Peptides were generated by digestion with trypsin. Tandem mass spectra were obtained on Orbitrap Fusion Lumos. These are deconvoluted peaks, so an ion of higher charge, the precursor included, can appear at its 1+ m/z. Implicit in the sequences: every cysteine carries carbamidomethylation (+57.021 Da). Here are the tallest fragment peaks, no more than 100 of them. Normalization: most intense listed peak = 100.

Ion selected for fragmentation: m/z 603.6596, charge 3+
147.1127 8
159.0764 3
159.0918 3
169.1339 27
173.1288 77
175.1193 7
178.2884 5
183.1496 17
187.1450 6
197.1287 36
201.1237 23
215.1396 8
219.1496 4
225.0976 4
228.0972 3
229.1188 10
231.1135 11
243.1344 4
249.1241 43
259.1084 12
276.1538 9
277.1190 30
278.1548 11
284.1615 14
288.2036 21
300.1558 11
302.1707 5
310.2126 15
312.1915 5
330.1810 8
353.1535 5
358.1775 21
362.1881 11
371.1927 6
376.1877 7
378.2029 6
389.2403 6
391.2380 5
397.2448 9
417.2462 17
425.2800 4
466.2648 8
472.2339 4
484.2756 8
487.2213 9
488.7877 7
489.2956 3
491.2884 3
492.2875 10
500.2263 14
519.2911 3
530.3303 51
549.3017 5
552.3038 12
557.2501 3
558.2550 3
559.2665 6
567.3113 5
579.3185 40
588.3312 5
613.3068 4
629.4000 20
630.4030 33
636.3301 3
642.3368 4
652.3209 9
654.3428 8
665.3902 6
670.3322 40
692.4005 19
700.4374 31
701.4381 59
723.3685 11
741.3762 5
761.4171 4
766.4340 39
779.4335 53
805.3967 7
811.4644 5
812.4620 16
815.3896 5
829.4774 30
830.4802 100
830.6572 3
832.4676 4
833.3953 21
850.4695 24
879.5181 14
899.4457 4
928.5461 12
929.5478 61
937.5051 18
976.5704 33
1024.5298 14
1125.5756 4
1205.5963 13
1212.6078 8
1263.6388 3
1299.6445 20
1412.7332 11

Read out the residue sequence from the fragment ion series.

The neutral mass calculated from the precursor m/z 603.6596 and charge 3+ is 1807.957 Da.

The y ions, taken from the C-terminus, build up from water plus a proton (19.018):
y1 147.1127: +128.0949 = K
y2 278.1548: +131.0421 = M
y3 391.2380: +113.0832 = L/I
y4 492.2875: +101.0495 = T
y5 579.3185: +87.0310 = S
y6 692.4005: +113.0820 = L/I
y7 779.4335: +87.0330 = S
y8 850.4695: +71.0360 = A
y9 937.5051: +87.0356 = S
y10 1024.5298: +87.0247 = S
y11 1125.5756: +101.0458 = T
y12 1212.6078: +87.0322 = S
y13 1299.6445: +87.0367 = S
y14 1412.7332: +113.0887 = L/I
Difference between MH+ and the last y ion: 396.23 = an unassigned stretch

b ions: N-terminus first, starting mass one proton (1.007):
b2 201.1237: +200.1164 = tentatively L/I + S, or T + V, order unknown
b4 397.2448: +196.1211 = tentatively P + V, order unknown

These singly charged ions give only part of the sequence: <gap 200.1164><gap 196.1211>LSSTSSASLSTLMK. Any L could be I.

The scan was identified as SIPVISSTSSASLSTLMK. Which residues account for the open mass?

200.1164 = SI (calculated 200.116)
196.1211 = PV (calculated 196.121)
Peptide mass: 1807.960 Da (calculated).

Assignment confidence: 0.99
Assignments:
147.11 → y1
173.13 → a2
201.12 → b2
278.15 → y2
284.16 → internal LST-H2O
302.17 → internal LST
310.21 → internal IPV
391.24 → y3
397.24 → b4
484.28 → internal PVISS
492.29 → y4
579.32 → y5
692.40 → y6
761.42 → y7-H2O
779.43 → y7
832.47 → y8-H2O
850.47 → y8
937.51 → y9
1024.53 → y10
1125.58 → y11
1212.61 → y12
1299.64 → y13
1412.73 → y14